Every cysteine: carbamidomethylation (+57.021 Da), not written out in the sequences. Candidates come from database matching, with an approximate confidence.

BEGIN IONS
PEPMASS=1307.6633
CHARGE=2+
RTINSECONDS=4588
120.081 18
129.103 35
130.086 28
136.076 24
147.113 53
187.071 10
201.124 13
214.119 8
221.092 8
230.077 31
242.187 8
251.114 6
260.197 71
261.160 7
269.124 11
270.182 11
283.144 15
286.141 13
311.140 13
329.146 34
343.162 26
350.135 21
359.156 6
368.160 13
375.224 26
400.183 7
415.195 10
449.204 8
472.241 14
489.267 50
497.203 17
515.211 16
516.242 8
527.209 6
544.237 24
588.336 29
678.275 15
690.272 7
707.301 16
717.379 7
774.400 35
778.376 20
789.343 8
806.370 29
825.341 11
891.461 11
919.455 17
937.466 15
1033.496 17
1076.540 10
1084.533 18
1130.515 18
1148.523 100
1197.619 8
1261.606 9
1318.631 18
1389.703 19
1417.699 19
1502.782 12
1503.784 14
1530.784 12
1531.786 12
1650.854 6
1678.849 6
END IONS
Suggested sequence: EREEYVLNDIGVIFYGEVNDIK, firm
Modifications: none | Elemental formula: C118H180N28O39 | Bonds covered: 19 of 21 | Source protein: Coagulation factor XIII A chain (F13A1, P00488) | Protein's organism: Homo sapiens | Stretches of unproven order: E1-E3
Assigned peaks:
120.081	immonium F
129.103	y1-H2O+
130.086	y1-NH3+
136.076	immonium Y
147.113	y1+
187.071	internal GE
214.119	internal VN
221.092	internal YG
230.077	internal ND
242.187	y2-H2O+
260.197	y2+
261.160	internal IF
269.124	b2-NH3+
270.182	internal IGV
283.144	internal FY-CO
286.141	internal DIG
311.140	internal FY
329.146	internal VND
343.162	internal LND
350.135	internal YGE
368.160	internal FYG
375.224	y3+
400.183	internal NDIG
415.195	b3+
449.204	internal YGEV
472.241	y4-NH3+
489.267	y4+
497.203	internal FYGE
516.242	a4+
527.209	b4-NH3+
544.237	b4+
588.336	y5+
690.272	b5-NH3+
707.301	b5+
717.379	y6+
774.400	y7+
778.376	a6+
789.343	b6-NH3+
806.370	b6+
891.461	a7+
919.455	b7+
937.466	y8+
1033.496	b8+
1084.533	y9+
1130.515	b9-H2O+
1148.523	b9+
1197.619	y10+
1261.606	b10+
1318.631	b11+
1389.703	a12+
1417.699	b12+
1502.782	a13+
1503.784	a13+ M+1
1530.784	b13+
1531.786	b13+ M+1
1678.849	y15-NH3+

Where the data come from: The sample comes from Homo sapiens. Experimental condition: clinical group: histologically normal; time: adult; material: platelets; extract: SDS-PAGE gel protein fractionation; method: gel fractionation, LTQ Orbitrap Velos; fraction: 31. enzyme=trypsin. MS2 fragmentation method: HCD.